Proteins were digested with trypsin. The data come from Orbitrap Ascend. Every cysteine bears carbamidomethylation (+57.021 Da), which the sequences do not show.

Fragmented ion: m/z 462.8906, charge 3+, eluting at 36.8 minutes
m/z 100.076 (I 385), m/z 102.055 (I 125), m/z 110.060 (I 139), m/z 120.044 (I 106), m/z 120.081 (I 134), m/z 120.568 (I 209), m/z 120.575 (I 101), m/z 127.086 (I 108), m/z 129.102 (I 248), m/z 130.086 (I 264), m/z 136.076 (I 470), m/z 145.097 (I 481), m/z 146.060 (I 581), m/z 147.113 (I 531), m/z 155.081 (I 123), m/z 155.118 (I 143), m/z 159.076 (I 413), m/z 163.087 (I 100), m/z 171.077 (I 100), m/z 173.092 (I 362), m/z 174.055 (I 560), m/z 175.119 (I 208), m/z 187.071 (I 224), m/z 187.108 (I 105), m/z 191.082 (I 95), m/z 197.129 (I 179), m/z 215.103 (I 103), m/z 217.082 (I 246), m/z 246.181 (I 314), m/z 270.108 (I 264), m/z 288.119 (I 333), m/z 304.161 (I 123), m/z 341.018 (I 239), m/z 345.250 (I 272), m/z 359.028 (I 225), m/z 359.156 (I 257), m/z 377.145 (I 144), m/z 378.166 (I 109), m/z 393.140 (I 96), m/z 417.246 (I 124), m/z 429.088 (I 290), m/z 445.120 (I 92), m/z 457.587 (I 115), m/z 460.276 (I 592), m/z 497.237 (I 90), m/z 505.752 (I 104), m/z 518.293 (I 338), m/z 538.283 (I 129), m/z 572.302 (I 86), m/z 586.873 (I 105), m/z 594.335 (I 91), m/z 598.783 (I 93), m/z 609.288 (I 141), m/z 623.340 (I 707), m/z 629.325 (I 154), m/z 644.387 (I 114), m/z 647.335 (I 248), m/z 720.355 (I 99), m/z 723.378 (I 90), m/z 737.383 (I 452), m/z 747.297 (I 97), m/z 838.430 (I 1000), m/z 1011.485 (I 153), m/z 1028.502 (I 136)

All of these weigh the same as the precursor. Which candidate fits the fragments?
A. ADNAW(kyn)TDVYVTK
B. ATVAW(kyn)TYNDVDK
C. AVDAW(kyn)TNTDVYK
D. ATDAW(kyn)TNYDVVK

Chosen: D (ATDAW(kyn)TNYDVVK). Count of matched b and y ions: 2 for A, 2 for B, 1 for C and 11 for D.

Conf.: probable, 90%
Ion assignments: 147.113 (y1+), 246.181 (y2+), 345.250 (y3+), 460.276 (y4+), 623.340 (y5+), 737.383 (y6+), 838.430 (y7+), 1028.502 (y8+), 173.092 (b2+), 288.119 (b3+), 359.156 (b4+), 129.102 (y1-H2O+), 130.086 (y1-NH3+), 720.355 (y6-NH3+), 1011.485 (y8-NH3+), 505.752 (y8-H2O++), 598.783 (y10-H2O++), 155.081 (b2-H2O+), 270.108 (b3-H2O+), 747.297 (b7-NH3+), 145.097 (a2+), 159.076 (int DA-CO), 187.071 (int DA), 187.108 (int DV-CO), 215.103 (int DV), 217.082 (int TD), 377.145 (int DAW(kyn)), 378.166 (int YDV), 393.140 (int NYD), 136.076 (imm. Y)